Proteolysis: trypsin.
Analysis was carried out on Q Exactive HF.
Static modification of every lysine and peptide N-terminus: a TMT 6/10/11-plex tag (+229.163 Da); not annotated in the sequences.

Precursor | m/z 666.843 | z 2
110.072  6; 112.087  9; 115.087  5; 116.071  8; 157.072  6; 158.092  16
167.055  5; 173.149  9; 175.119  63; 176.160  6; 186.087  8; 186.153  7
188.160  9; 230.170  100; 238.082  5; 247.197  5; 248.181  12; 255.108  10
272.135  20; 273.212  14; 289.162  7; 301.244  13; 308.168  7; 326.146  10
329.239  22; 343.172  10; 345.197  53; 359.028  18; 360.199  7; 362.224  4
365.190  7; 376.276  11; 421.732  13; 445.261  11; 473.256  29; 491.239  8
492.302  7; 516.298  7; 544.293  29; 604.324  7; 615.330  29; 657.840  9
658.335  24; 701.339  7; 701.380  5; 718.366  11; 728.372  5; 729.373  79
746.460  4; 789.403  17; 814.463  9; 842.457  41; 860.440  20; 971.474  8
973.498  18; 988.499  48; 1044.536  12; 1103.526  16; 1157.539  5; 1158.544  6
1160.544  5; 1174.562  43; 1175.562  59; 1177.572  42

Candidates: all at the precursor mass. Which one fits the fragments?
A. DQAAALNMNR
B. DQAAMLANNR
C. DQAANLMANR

C, that is, DQAANLMANR. Compare the matched b and y ions: 12 for A, 12 for B and 17 for C.

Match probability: 99%
Peak identities: 112.087 = imm. R-NH3; 158.092 = y_1-NH3; 175.119 = y_1; 186.087 = internal AN; 230.170 = whole tag; 272.135 = y_2-NH3; 289.162 = y_2; 343.172 = y_3-NH3; 345.197 = b_1; 360.199 = y_3; 445.261 = a_2; 473.256 = b_2; 491.239 = y_4; 516.298 = a_3; 544.293 = b_3; 604.324 = y_5; 615.330 = b_4; 657.840 = parent-H2O 2+; 658.335 = parent-NH3 2+; 701.339 = y_6-NH3; 701.380 = a_5; 718.366 = y_6; 729.373 = b_5; 789.403 = y_7; 814.463 = a_6; 842.457 = b_6; 860.440 = y_8; 971.474 = y_9-NH3; 973.498 = b_7; 988.499 = y_9; 1044.536 = b_8